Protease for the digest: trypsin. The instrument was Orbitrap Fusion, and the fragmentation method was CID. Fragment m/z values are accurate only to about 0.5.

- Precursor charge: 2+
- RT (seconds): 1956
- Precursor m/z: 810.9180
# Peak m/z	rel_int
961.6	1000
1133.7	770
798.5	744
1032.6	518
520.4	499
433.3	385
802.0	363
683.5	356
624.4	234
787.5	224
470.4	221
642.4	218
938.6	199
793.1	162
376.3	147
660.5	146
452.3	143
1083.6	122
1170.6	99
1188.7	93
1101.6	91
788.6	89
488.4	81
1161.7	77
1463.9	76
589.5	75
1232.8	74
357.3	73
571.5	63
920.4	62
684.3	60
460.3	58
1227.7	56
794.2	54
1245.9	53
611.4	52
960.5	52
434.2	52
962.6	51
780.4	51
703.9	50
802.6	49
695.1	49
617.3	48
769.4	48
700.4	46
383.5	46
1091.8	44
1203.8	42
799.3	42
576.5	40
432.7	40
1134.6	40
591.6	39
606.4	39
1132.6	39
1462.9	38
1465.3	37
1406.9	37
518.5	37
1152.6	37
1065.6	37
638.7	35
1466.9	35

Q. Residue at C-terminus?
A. Lysine, K.

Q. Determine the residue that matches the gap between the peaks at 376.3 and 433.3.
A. The gap equals 57.0 and corresponds to glycine (G), which has a residue mass of 57.0.

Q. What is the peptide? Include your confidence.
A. {"LTSSVTAYDYSGK(+229.16)": "99%"}

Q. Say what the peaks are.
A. 376.3 [y1], 433.3 [y2], 434.2 [y2 isotope], 460.3 [a5], 470.4 [b5-H2O], 488.4 [b5], 520.4 [y3], 571.5 [b6-H2O], 589.5 [b6], 642.4 [b7-H2O], 660.5 [b7], 683.5 [y4], 703.9 [y11++], 780.4 [y5-H2O], 798.5 [y5], 799.3 [y5 isotope], 802.0 [p-H2O++], 938.6 [b9], 961.6 [y6], 962.6 [y6 isotope], 1032.6 [y7], 1083.6 [b10-H2O], 1101.6 [b10], 1133.7 [y8], 1134.6 [y8 isotope], 1170.6 [b11-H2O], 1188.7 [b11], 1227.7 [b12-H2O], 1232.8 [y9], 1406.9 [y11]

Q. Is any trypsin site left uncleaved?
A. No missed cleavages.